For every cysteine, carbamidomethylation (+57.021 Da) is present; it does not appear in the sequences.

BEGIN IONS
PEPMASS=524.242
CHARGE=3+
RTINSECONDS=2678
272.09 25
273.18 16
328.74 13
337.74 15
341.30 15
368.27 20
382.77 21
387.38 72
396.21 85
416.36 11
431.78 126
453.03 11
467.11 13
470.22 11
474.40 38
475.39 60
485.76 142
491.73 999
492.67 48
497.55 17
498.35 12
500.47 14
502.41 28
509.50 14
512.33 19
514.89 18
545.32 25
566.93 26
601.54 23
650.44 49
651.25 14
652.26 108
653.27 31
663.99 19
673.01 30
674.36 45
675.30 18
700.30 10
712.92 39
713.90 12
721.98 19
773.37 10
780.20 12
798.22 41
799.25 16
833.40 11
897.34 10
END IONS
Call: RDS[Phospho]ETEVEELRK (confidence 99%)
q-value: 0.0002
Protein: Oxidation resistance protein 1 (Oxr1, Q4KMM3)
Order not shown by the fragments: R1-D2, T5-E6, E9-R11
Peak assignments: y4 (545.32); y5 (674.36); y6^2 (387.38); y8^2 (502.41); y9^2 (566.93); y10^2 (650.44); b2 (272.09); b6 (798.22); b11^2 (712.92); y10-H3PO4^2 (601.54); b5-NH3 (652.26); b6-H3PO4 (700.30); precursor-H3PO4^3 (491.73); b5-NH3 iso1 (653.27); y5 iso1 (675.30)

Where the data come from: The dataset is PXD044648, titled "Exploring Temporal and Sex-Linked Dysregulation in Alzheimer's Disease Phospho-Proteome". The sample was prepared from Mus musculus. Global hippocampal phosphoproteome profiling of the 5XFAD familial Alzheimer's disease mouse model versus wild-type mice across three ages (three, six and nine months) with equal numbers of males and females. These runs belong to the nine-month time point. Protein cleavage by trypsin. Mass spectrometer: LTQ Orbitrap Elite. Fragmentation method: CID. Low-resolution MS/MS; allow 0.5 m/z on fragment masses.